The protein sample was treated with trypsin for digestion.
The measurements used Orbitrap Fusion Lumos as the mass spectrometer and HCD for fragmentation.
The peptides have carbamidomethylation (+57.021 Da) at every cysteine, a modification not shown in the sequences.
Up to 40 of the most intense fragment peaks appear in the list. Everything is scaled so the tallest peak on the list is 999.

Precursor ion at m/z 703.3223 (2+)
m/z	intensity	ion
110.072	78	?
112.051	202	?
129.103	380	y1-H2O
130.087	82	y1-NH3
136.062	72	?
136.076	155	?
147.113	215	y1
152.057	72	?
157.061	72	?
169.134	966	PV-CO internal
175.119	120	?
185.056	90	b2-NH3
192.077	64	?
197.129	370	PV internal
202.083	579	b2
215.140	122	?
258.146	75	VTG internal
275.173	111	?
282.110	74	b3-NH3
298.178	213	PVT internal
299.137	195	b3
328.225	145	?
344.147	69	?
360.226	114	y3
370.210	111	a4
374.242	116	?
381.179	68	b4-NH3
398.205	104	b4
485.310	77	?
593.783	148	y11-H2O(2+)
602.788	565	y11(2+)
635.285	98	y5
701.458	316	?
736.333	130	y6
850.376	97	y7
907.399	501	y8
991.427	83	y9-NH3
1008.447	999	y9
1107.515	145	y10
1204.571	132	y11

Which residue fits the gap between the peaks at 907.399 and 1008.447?
Between the peaks lies a gap of 101.048, matching threonine (T), for which the residue mass is 101.048.

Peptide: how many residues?
13 amino acid residues.

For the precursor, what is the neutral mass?
A neutral mass of 1404.630 Da follows from (m/z − 1.00728) × 2.

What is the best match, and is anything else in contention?
1) SNPVTGNTCDNVK, probability 0.99

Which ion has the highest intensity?
m/z 1008.447 is due to y9, that is, the last 9 residues (TGNTCDNVK), charge 1+.